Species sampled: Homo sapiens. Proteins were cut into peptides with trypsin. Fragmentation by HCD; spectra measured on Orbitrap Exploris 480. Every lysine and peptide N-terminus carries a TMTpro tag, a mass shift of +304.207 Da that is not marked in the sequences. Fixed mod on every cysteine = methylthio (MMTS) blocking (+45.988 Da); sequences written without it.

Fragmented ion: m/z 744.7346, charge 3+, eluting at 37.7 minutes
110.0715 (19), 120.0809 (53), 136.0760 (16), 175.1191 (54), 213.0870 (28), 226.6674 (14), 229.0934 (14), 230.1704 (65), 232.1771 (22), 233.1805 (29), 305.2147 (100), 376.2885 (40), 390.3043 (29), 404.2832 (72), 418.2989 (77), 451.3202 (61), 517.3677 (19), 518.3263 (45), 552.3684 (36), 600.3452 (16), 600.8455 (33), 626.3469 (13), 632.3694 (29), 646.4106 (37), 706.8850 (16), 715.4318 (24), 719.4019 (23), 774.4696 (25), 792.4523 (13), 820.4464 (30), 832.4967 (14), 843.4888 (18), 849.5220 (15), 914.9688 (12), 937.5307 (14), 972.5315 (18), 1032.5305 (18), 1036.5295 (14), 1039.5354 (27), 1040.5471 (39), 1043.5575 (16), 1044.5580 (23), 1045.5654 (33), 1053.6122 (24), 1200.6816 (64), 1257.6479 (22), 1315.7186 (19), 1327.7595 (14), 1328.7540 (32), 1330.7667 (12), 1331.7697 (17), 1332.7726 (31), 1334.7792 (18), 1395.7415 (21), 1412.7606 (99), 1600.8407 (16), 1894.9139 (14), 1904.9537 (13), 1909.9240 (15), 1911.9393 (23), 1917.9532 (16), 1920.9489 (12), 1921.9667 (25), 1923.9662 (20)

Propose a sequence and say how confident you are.
VNNSTPDFGFGGQKR, 99%

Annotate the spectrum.
cleaved tag 305.21 | y10+ 1412.76 | b1+ 404.28 | y8+ 1200.68 | y1+ 175.12 | imm(F) 120.08 | b2+ 518.33 | a1+ 376.29 | y8++ 600.85 | b5+ 820.45 | b3+ 632.37 | y7+ 1053.61 | b4+ 719.40 | y10-NH3+ 1395.74 | y9+ 1315.72 | b7+ 1032.53 | y10++ 706.89 | y12+ 1600.84 | y5+ 849.52 | y5-NH3+ 832.50 | a5+ 792.45 | y14++ 914.97

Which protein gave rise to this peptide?
Far upstream element-binding protein 2 (KHSRP, Q92945), residues 96 to 110.

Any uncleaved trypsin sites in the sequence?
Yes, 1; the enzyme did not cut after K14.

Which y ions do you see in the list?
y1, y5, y7, y8, y9, y10, y12 and y14.

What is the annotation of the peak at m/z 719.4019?
m/z 719.4019 is labelled b4+, which refers to the first 4 residues (VNNS), charge 1+.